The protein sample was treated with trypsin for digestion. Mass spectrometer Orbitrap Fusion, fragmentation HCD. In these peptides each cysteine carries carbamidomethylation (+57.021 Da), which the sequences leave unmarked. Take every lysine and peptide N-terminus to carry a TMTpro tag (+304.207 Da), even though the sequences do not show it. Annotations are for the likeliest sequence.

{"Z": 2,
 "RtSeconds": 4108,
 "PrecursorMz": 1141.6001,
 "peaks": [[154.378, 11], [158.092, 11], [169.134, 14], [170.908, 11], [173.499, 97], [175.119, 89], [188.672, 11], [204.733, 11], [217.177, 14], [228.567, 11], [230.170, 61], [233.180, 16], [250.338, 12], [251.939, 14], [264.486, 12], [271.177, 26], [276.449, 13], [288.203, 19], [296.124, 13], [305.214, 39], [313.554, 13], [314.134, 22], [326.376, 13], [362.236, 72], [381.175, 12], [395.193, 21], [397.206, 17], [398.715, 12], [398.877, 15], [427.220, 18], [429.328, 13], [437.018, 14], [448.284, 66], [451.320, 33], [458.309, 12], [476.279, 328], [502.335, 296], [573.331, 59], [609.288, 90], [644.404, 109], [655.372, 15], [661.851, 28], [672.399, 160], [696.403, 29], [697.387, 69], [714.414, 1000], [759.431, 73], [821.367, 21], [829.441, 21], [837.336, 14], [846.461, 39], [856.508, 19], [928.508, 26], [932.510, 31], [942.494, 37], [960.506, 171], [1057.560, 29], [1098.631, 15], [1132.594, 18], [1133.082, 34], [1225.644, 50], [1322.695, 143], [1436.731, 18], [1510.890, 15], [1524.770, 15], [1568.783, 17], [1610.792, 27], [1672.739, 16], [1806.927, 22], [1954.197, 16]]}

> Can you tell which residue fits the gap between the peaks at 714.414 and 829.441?
It works out to 115.027, which fits aspartate (D) (residue mass 115.027).

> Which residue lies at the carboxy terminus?
Arginine (R).

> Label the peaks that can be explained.
y1 175.119, y2 288.203, y4 502.335, y6 714.414, y7 829.441, y8 928.508, y12 1322.695, y12^2 661.851, y13 1436.731, y15 1610.792, y17 1806.927, b1 362.236, b2 476.279, b3 573.331, b4 672.399, b5 759.431, b6 846.461, b7 960.506, b8 1057.560, b10 1225.644, b13 1568.783, y1-NH3 158.092, y2-NH3 271.177, y6-H2O 696.403, y6-NH3 697.387, b4-NH3 655.372, b7-H2O 942.494, a2 448.284, a4 644.404, a7 932.510, precursor-H2O^2 1132.594, precursor-NH3^2 1133.082, internal-PDT-H2O 296.124, internal-PDT 314.134, internal-PPAE 395.193, internal-PAEV 397.206, internal-PDTI 427.220, internal-PPAEVD 609.288, tag ion 305.214

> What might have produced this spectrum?
GNPVSSNPPAEVDPDTILR
Chance of being right: 0.99

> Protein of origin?
Polymerase delta-interacting protein 3 (Poldip3, A6HT84), residues 381 to 399.

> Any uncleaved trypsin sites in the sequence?
None were missed.